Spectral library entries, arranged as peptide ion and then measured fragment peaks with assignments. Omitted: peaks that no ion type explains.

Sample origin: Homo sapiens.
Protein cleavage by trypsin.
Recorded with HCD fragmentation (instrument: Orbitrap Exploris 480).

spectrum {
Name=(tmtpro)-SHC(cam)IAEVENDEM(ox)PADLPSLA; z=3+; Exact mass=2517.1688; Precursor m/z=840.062
284.124:100 "internal PAD", 387.223:73 "y4", 501.753:65 "b6^2", 795.365:59 "b11^2+i", 730.845:51 "b10^2+i"
185.092:48 "internal PS", 1002.498:48 "b6", 730.342:47 "b10^2", 167.081:45 "internal PS-H2O", 794.863:41 "b11^2"
280.165:36 "internal LPS-H2O", 345.171:35 "b3^2", 157.097:33 "internal PS-CO", 802.418:32 "b4", 437.231:31 "b5^2"
305.214:31 "intact tag", 873.455:30 "b5", 551.287:29 "b7^2", 1101.567:28 "b7", 868.882:27 "b12^2+i"
615.807:25 "b8^2", 201.123:24 "internal SL", 298.176:22 "internal LPS", 110.071:22 "immonium H", 689.333:22 "b3"
203.139:22 "y2", 401.713:22 "b4^2", 369.213:20 "y4-H2O", 169.097:19 "internal PA", 786.354:18 "b11-NH3^2"
397.207:18 "internal PADL", 868.380:18 "b12^2", 173.128:17 "internal SL-CO", 529.303:16 "b2", 431.159:13 "internal M(ox)PAD"
277.085:13 "internal EM(ox)", 1231.607:12 "b8+i", 141.102:12 "internal PA-CO", 721.834:12 "b10-NH3^2", 774.422:12 "a4"
359.119:12 "internal END", 1230.606:12 "b8", 392.112:11 "internal DEM(ox)", 392.246:10 "b1", 974.500:9 "a6"
}
Posterior probability: 90%
Alternatives: (tmtpro)-SHC(cam)IAEVENDEMP(ox)ADLPSLA [5%]

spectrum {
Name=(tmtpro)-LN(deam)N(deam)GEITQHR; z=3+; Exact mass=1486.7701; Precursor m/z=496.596
541.283:100 "y4", 175.119:66 "y1", 533.324:57 "b2", 305.214:47 "intact tag", 110.071:46 "immonium H"
418.298:45 "b1", 834.414:44 "b5", 654.367:40 "y5", 705.373:40 "b4", 440.236:25 "y3"
312.177:25 "y2", 648.352:24 "b3", 806.419:18 "a5", 840.430:15 "y7", 295.151:14 "y2-NH3"
677.378:11 "a4", 783.408:11 "y6", 145.061:10 "internal N(deam)G-CO", 390.302:10 "a1", 158.092:9 "y1-NH3"
187.071:9 "internal GE", 524.256:9 "y4-NH3", 197.128:9 "internal IT-H2O", 423.209:9 "y3-NH3", 112.086:8 "immonium R-NH3"
215.139:8 "internal IT", 271.145:7 "y4^2", 955.456:6 "y8", 159.076:5 "internal GE-CO", 816.407:4 "b5-H2O"
231.061:4 "internal N(deam)N(deam)", 383.203:4 "y6-H2O^2", 523.272:4 "y4-H2O", 173.055:4 "internal N(deam)G"
}
Posterior probability: 99%

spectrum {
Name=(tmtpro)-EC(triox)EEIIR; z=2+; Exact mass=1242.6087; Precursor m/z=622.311
288.202:100 "y2", 175.118:84 "y1", 434.256:65 "b1", 401.286:62 "y3", 659.370:50 "y5"
530.328:39 "y4", 714.292:24 "b3", 305.213:23 "intact tag", 585.249:16 "b2", 271.176:12 "y2-NH3"
843.333:11 "b4", 406.261:10 "a1", 641.360:9 "y5-H2O", 158.092:8 "y1-NH3", 686.297:8 "a3"
512.318:7 "y4-H2O", 259.092:3 "internal EE", 199.180:3 "internal II-CO", 384.259:3 "y3-NH3", 825.323:3 "b4-H2O"
112.087:2 "immonium R-NH3", 227.175:2 "internal II", 157.108:2 "y1-H2O", 696.280:2 "b3-H2O", 270.192:2 "y2-H2O"
}
Posterior probability: 90%